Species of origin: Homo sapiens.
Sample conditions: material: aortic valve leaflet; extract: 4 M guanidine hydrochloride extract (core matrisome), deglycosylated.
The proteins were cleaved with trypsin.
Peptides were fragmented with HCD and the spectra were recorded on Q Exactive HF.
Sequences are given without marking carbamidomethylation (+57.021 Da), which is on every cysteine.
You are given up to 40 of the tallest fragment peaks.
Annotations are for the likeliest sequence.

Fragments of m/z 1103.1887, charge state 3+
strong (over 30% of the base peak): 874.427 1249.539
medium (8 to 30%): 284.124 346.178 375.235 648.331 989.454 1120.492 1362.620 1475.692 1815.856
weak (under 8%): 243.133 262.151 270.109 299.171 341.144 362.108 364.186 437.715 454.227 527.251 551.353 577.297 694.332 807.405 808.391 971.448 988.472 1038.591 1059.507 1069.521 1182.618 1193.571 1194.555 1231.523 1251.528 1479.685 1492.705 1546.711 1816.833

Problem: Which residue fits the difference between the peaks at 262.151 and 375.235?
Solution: For a gap of 113.084, the match is leucine or isoleucine (L/I), with residue mass 113.084.

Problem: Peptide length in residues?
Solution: Residue count: 30.

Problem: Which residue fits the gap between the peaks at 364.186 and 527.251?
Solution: The gap is 163.065, which matches tyrosine (Y), residue mass 163.063.

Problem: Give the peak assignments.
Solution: int IE = 243.133, y2 = 262.151, int GPD = 270.109, int PDA = 284.124, int IAN = 299.171, int GPDA = 341.144, b3-H2O = 346.178, b3 = 364.186, y3 = 375.235, y8(2+) = 437.715, b4 = 527.251, y5 = 577.297, y6 = 648.331, b7-H2O = 807.405, b7-NH3 = 808.391, y8 = 874.427, b8-NH3 = 971.448, b8 = 988.472, y9 = 989.454, b9 = 1059.507, y10 = 1120.492, y11-H2O = 1231.523, y11 = 1249.539, y12 = 1362.620, y13 = 1475.692, b13 = 1492.705, y17 = 1815.856

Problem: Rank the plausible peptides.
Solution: YSIYIANYAYGNVGPDALIEMDPEASDLSR (confident, 99%)

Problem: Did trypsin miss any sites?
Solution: No, none.

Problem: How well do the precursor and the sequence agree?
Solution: The m/z calculates to 1103.1870, so the error is +1.6 ppm.

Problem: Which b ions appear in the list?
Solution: b3, b4, b8, b9 and b13.